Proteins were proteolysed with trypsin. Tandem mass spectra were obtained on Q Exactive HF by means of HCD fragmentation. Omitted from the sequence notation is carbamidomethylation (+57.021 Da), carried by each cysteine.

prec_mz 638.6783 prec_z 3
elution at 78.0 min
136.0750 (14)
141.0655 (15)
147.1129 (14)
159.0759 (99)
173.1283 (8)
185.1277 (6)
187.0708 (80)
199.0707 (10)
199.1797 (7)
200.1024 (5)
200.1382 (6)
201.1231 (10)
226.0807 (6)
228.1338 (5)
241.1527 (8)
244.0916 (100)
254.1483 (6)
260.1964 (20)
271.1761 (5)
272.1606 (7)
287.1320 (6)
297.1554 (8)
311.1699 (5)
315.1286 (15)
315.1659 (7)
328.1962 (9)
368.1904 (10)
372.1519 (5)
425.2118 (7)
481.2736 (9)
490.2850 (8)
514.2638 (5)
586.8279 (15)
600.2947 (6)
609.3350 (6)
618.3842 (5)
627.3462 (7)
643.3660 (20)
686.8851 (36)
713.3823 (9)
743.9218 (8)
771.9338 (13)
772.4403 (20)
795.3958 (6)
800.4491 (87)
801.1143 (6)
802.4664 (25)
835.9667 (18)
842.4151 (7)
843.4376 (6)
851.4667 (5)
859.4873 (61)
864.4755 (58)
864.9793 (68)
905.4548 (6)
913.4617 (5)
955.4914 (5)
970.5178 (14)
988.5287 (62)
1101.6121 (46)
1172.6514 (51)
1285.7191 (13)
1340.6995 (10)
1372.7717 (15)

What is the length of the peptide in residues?
20 amino acid residues.

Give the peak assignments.
y1+ +K (147.1129), y2+ +I (260.1964), y4+ +TE (490.2850), y5+ +K (618.3842), y7+ +PS (802.4664), y8+ +G (859.4873), y9+ +E (988.5287), y10+ +I (1101.6121), y11+ +A (1172.6514), y11++ (586.8279), y12+ +L (1285.7191), y12++ (643.3660), y13+ +S (1372.7717), y13++ (686.8851), y15++ +GL (771.9338), y16++ +G (800.4491), y17++ +A (835.9667), y18++ +G (864.4755), b2+ +DA (187.0708), b3+ +G (244.0916), b4+ +A (315.1286), b5+ +G (372.1519), y9-H2O+ (970.5178), b3-H2O+ (226.0807), b10-H2O+ (795.3958), a2+ (159.0759), a4+ (287.1320), internal LS-CO (173.1283), internal LA (185.1277), internal AGA (200.1024), internal LS (201.1231), internal GGL (228.1338), internal SLA-H2O (254.1483), internal SLA (272.1606), internal GGLS (315.1659), y15++ 13C (772.4403), y18++ 13C (864.9793)

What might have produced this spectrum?
1) DAGAGGLSLAIEGPSKTEIK - 0.99

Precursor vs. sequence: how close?
The m/z calculates to 638.6775, so the error is +1.3 ppm.